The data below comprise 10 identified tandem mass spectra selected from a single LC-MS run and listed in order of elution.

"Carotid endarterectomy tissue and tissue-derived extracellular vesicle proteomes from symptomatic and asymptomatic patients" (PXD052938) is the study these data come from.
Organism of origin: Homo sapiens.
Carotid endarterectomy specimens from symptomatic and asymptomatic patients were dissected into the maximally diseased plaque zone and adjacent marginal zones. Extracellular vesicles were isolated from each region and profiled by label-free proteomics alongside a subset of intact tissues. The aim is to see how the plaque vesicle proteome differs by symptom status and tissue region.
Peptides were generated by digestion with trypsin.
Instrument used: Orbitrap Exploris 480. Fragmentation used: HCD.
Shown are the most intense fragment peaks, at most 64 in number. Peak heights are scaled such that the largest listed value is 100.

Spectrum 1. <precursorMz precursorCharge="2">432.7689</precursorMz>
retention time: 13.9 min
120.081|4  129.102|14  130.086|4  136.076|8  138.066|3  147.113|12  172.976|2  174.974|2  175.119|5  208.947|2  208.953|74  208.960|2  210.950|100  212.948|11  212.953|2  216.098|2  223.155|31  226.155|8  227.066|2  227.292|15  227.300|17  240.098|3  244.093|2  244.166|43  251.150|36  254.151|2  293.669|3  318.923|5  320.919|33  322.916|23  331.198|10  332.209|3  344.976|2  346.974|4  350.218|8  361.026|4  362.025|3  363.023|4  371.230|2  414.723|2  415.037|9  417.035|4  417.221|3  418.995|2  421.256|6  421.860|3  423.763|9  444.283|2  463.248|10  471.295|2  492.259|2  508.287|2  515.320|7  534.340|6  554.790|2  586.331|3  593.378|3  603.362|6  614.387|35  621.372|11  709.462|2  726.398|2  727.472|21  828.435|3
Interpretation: HLVALSPK
ID confidence: 99%
Close rivals: none found
Fragment matches:
  129.10 y1-H2O
  130.09 y1-NH3
  147.11 y1
  223.16 a2
  226.16 y2-H2O
  244.17 y2
  251.15 b2
  331.20 y3
  332.21 b3-H2O
  350.22 b3
  371.23 int(VALS)
  421.26 b4
  423.76 parent-H2O++
  444.28 y4
  515.32 y5
  534.34 b5
  593.38 a6
  603.36 b6-H2O
  614.39 y6
  621.37 b6
  709.46 y7-H2O
  727.47 y7

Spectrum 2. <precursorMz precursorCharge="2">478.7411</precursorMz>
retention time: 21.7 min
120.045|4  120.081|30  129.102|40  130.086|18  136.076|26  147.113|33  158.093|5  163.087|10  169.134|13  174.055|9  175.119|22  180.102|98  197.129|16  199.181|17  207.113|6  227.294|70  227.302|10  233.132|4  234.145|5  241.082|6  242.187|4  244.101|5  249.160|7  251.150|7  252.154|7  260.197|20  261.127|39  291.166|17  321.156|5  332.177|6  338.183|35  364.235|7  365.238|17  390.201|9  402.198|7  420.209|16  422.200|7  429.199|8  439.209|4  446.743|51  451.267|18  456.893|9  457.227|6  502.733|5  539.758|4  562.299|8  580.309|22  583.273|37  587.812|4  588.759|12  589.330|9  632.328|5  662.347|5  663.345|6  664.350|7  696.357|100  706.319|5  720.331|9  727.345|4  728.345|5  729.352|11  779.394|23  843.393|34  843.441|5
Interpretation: LM[+15.9949]IYEGSK
ID confidence: 99%
Close rivals: none found
Fragment matches:
  129.10 y1-H2O
  130.09 y1-NH3
  136.08 Y immonium
  147.11 y1
  197.13 b2-CH4SO
  233.13 a2
  234.15 y2
  261.13 b2
  291.17 y3
  390.20 y7-CH4SO++
  402.20 y4-H2O
  420.21 y4
  422.20 y7++
  446.74 parent-CH4SO++
  583.27 y5
  696.36 y6
  779.39 y7-CH4SO
  843.39 y7

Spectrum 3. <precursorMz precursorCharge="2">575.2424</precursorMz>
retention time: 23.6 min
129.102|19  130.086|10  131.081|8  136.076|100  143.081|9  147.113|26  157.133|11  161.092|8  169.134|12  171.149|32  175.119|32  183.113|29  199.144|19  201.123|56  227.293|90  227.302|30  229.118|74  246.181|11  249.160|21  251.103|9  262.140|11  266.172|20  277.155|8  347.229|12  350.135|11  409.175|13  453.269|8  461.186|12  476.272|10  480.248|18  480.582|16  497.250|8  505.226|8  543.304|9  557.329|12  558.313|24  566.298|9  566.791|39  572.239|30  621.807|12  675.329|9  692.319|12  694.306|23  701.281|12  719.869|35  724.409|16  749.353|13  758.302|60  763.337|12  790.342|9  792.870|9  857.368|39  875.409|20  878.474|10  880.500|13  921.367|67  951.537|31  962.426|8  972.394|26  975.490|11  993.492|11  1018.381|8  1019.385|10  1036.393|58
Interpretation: IDYGEYM[+15.9949]DK
ID confidence: 99%
Close rivals: none found
Fragment matches:
  129.10 y1-H2O
  130.09 y1-NH3
  136.08 Y immonium
  147.11 y1
  201.12 a2
  229.12 b2
  262.14 y2
  350.14 int(YGE)
  409.18 y3
  461.19 y7++
  572.24 y4
  694.31 y6-CH4SO
  701.28 y5
  758.30 y6
  857.37 y7-CH4SO
  921.37 y7
  972.39 y8-CH4SO
  1018.38 y8-H2O
  1019.39 y8-H2O isotope
  1036.39 y8

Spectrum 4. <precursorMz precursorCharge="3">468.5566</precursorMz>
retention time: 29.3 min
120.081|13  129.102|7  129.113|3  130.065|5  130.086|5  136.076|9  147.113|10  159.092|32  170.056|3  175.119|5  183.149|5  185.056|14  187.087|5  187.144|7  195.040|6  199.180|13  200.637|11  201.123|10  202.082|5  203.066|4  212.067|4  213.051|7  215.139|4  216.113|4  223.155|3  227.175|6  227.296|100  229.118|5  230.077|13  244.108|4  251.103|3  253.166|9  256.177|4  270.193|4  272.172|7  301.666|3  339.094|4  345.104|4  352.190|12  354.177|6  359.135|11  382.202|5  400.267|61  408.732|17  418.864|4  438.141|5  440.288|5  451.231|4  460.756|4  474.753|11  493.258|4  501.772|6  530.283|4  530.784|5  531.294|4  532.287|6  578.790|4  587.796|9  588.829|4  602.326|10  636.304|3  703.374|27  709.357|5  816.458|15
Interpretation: DNDGWLTSDPRK
ID confidence: 99%
Close rivals: none found
Fragment matches:
  129.10 y1-H2O
  129.11 R immonium
  130.09 y1-NH3
  147.11 y1
  159.09 W immonium
  185.06 int(SD-H2O)
  187.14 int(LT-CO)
  200.64 y3++
  202.08 a2
  203.07 int(SD)
  212.07 b2-H2O
  213.05 b2-NH3
  215.14 int(LT)
  216.11 int(GW-CO)
  230.08 b2
  244.11 int(GW)
  301.67 y5++
  345.10 b3
  352.19 y6++
  359.14 int(DGW)
  400.27 y3
  408.73 y7++
  493.26 y8-NH3++
  501.77 y8++
  530.28 y9++
  530.78 y9++ isotope
  578.79 y10-H2O++
  587.80 y10++
  602.33 y5
  636.30 y11-NH3++
  703.37 y6
  816.46 y7

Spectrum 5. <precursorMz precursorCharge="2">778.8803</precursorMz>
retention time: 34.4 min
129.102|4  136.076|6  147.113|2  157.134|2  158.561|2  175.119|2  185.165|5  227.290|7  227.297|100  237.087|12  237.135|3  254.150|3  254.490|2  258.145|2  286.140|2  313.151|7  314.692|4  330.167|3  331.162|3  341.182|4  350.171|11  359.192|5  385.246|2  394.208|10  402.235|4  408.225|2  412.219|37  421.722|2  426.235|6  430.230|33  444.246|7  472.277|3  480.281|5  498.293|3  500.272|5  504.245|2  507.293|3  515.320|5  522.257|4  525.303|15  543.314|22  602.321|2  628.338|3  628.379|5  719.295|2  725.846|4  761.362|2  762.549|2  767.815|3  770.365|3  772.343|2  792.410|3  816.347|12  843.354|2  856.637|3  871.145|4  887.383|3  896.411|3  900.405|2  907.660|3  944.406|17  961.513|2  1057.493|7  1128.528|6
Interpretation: LTDVAIGAPGEEDNR
ID confidence: 90%
Close rivals: none found
Fragment matches:
  175.12 y1
  330.17 b3
  472.28 a5
  500.27 b5
  719.30 y6
  770.37 parent-NH3++
  816.35 y7
  887.38 y8
  944.41 y9
  1057.49 y10
  1128.53 y11

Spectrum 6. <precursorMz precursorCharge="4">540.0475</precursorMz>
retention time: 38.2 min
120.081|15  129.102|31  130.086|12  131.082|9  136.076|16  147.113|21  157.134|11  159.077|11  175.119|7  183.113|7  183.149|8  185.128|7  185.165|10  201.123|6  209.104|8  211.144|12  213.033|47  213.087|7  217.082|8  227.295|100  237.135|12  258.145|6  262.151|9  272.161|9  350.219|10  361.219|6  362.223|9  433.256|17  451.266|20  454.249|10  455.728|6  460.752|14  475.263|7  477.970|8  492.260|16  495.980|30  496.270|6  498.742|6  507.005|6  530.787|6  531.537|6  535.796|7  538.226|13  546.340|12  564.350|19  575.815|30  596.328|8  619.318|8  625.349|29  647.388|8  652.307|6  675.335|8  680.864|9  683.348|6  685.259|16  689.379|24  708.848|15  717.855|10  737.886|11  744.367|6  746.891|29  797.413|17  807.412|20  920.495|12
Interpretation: HVLTLTDQVTRFNEEVKK
ID confidence: 99%
Close rivals: none found
Fragment matches:
  120.08 F immonium
  129.10 y1-H2O
  130.09 y1-NH3
  147.11 y1
  237.14 b2
  350.22 b3
  433.26 b4-H2O
  451.27 b4
  535.80 parent-NH3++++
  546.34 b5-H2O
  564.35 b5
  575.82 y9++
  625.35 y10++
  647.39 b6-H2O
  680.86 y11-NH3++
  689.38 y11++
  737.89 y12-H2O++
  746.89 y12++
  797.41 y13++

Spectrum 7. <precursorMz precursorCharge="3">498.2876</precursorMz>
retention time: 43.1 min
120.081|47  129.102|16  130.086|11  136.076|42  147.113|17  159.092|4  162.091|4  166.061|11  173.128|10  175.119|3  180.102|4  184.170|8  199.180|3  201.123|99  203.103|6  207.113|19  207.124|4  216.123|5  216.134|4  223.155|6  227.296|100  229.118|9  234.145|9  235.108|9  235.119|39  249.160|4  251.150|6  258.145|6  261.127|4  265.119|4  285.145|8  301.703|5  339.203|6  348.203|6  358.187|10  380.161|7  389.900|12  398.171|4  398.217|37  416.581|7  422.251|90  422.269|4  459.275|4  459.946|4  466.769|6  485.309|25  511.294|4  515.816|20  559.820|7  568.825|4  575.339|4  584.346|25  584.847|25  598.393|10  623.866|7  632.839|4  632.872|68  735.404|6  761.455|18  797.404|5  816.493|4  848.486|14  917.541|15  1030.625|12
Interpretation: DLPHITVDRLVSK
ID confidence: 99%
Close rivals: none found
Fragment matches:
  129.10 y1-H2O
  130.09 y1-NH3
  147.11 y1
  201.12 a2
  216.13 y2-H2O
  229.12 b2
  234.15 y2
  301.70 y5++
  348.20 int(LPH)
  389.90 y10+++
  422.25 y11+++
  459.28 y8++
  459.95 y12+++
  515.82 y9++
  575.34 y10-H2O++
  584.35 y10++
  584.85 y10++ isotope
  623.87 y11-H2O++
  632.87 y11++
  816.49 y7
  917.54 y8
  1030.63 y9
Likely co-fragmented peptide: FSYLPIQK [z=2] - b2 235.11, b3 398.17, y4 485.31, y5 598.39, y6 761.46, y7 848.49

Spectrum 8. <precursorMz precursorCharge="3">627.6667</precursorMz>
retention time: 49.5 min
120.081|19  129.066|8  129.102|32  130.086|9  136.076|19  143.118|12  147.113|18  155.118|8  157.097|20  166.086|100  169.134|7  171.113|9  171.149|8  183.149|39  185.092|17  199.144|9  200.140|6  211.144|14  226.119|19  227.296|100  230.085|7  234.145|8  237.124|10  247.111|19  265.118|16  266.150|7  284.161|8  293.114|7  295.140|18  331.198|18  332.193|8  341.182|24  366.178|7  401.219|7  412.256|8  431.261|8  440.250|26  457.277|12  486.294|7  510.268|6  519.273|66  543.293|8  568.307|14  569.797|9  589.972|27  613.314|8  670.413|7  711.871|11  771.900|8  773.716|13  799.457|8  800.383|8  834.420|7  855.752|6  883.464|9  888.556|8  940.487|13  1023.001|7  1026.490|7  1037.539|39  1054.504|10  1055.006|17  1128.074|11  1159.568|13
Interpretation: LPQFGISTPGSDLHVNAK
ID confidence: 99%
Close rivals: none found
Fragment matches:
  120.08 F immonium
  129.10 y1-H2O
  130.09 y1-NH3
  147.11 y1
  183.15 a2
  200.14 y2-H2O
  211.14 b2
  332.19 y3
  366.18 int(DLH)
  431.26 y4
  510.27 y10-H2O++
  519.27 y10++
  543.29 b5
  569.80 y11++
  589.97 y17+++
  613.31 y12++
  771.90 y15++
  883.46 y8
  940.49 y9
  1037.54 y10

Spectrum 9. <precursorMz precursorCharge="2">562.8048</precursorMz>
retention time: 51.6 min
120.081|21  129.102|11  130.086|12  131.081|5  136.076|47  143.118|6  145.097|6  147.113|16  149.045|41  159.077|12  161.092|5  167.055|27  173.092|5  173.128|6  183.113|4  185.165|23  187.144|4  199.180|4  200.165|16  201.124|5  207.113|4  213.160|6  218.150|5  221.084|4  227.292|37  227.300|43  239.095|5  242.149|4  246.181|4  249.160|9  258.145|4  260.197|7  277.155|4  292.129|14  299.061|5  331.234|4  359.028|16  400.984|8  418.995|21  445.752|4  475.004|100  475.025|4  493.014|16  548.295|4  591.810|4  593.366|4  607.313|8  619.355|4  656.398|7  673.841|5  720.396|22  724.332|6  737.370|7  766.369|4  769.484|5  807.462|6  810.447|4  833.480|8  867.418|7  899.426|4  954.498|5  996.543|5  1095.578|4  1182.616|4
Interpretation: GAYLLM[+15.9949]ELAK
ID confidence: 99%
Close rivals: none found
Fragment matches:
  129.10 y1-H2O
  130.09 y1-NH3
  136.08 Y immonium
  147.11 y1
  201.12 y2-NH3
  218.15 y2
  292.13 b3
  331.23 y3
  607.31 y5
  656.40 y6-CH4SO
  720.40 y6
  769.48 y7-CH4SO
  833.48 y7
  996.54 y8

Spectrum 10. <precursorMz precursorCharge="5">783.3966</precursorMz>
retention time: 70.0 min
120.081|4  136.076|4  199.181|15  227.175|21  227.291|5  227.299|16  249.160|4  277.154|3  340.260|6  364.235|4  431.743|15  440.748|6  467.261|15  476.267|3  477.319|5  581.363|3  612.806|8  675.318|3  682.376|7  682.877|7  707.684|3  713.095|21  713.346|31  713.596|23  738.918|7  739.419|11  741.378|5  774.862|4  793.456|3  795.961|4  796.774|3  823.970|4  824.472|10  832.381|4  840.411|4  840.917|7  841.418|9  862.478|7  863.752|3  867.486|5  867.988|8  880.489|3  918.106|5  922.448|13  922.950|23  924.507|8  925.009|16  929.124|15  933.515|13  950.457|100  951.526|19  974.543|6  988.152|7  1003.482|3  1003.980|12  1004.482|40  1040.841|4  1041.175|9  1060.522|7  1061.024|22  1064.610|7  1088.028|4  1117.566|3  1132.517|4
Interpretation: IHLISTQSAIPYALRVELEDWNGRTSTADYAM[+15.9949]FK
ID confidence: 90%
Close rivals: none found
Fragment matches:
  120.08 F immonium
  136.08 Y immonium
  277.15 y2-NH3
  364.24 b3
  431.74 b8-H2O++
  440.75 b8++
  467.26 b9-H2O++
  476.27 b9++
  477.32 b4
  675.32 y5
  793.46 b7
  823.97 b15-H2O++
  824.47 b15-NH3++
  832.38 y14++
  862.48 b8-H2O
  863.75 y22+++
  880.49 b8
  918.11 y23+++
  933.52 b9-H2O
  950.46 y24+++
  951.53 b9
  988.15 y25+++
  1040.84 y27+++
  1041.18 y27+++ isotope
  1064.61 b10